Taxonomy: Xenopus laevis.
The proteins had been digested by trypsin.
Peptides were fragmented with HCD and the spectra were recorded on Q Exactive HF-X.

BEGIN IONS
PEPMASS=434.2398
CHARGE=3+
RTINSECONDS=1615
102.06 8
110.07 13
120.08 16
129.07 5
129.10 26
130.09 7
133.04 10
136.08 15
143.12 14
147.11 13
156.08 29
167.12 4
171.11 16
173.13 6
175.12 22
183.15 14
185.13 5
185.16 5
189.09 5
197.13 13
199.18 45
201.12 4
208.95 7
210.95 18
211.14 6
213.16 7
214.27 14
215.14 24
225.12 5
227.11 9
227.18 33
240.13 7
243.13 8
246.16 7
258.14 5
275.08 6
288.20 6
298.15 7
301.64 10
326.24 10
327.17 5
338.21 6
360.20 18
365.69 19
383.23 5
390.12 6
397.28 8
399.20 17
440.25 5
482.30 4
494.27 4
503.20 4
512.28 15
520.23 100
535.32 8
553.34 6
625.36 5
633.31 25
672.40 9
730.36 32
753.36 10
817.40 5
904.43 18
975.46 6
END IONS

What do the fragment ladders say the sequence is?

For the precursor at m/z 434.2398 in charge state 3+, the neutral mass is 1299.698 Da.

y series, C-terminal residue first, counted from water plus a proton (19.018):
y1 175.12: +156.10 = R
y2 246.16: +71.04 = A
y3 360.20: +114.04 = N
y4 520.23: +160.03 = C(+57.02)
y5 633.31: +113.08 = L/I
y6 730.36: +97.05 = P
y7 817.40: +87.04 = S
y8 904.43: +87.03 = S
y9 975.46: +71.03 = A
What remains between the final y ion and the whole peptide (MH+)? 325.24 = an open gap

From the N-terminus, the b series, with one proton (1.007) as its origin:
b2 227.18: +226.17 = perhaps L/I + L/I
b3 326.24: +99.06 = V
b4 397.28: +71.04 = A

What the steps support is [226.17]VASSPLC(cam)NAR; they leave the rest open. Leu and Ile weigh the same, so both are written L.

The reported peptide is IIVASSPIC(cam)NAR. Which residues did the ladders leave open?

Gap 226.17 -> II (226.168)
The whole peptide comes to 1299.697 Da, against 1299.698 measured.

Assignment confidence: confident
Annotated peaks:
520.23: y4
199.18: a2
227.18: b2
730.36: y6
633.31: y5
175.12: y1
365.69: y6^2+
904.43: y8
360.20: y3
171.11: int VA
183.15: int PI-28
143.12: int VA-28
133.04: immonium C(cam)
326.24: b3
397.28: b4
213.16: int IV
246.16: y2
240.13: int VAS-18
275.08: int C(cam)N
975.46: y9
553.34: b6-18
211.14: int PI
817.40: y7
258.14: int VAS
185.16: int IV-28
503.20: y4-17